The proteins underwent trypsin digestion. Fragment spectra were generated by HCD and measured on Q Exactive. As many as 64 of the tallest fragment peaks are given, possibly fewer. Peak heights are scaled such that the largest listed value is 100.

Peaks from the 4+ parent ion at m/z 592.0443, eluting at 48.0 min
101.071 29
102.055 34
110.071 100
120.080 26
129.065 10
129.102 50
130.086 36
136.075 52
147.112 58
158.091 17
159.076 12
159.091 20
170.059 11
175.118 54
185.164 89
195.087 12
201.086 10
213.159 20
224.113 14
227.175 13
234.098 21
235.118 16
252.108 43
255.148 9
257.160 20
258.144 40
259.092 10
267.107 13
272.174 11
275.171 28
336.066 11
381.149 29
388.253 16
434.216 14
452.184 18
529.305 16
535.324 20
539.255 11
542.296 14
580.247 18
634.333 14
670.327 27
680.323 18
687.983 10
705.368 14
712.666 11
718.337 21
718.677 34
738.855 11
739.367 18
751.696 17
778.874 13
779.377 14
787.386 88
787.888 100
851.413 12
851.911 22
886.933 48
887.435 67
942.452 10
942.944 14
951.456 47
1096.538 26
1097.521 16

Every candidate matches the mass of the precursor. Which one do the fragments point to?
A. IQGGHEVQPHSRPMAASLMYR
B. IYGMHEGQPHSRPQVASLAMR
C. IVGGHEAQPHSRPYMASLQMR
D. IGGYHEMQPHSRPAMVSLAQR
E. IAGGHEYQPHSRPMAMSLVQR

Answer: C (IVGGHEAQPHSRPYMASLQMR).

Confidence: high
Marked peaks: 101.071: imm Q, 102.055: imm E, 110.071: imm H, 136.075: imm Y, 158.091: y1-17, 159.076: internal-AS, 175.118: y1, 185.164: a2, 195.087: internal-GH, 201.086: internal-EA, 213.159: b2, 235.118: internal-PH, 252.108: internal-GGH, 267.107: internal-HE, 381.149: internal-GGHE, 434.216: y3, 634.333: y5, 670.327: y11^2+, 680.323: y17^3+, 705.368: y6, 718.337: y19^3+, 718.677: y19^3+ 13C, 738.855: y12^2+, 778.874: y13-17^2+, 779.377: y13-17^2+ 13C, 787.386: y13^2+, 787.888: y13^2+ 13C, 851.413: y14^2+, 851.911: y14^2+ 13C, 886.933: y15^2+, 887.435: y15^2+ 13C, 942.452: y16-18^2+, 942.944: y16-17^2+, 951.456: y16^2+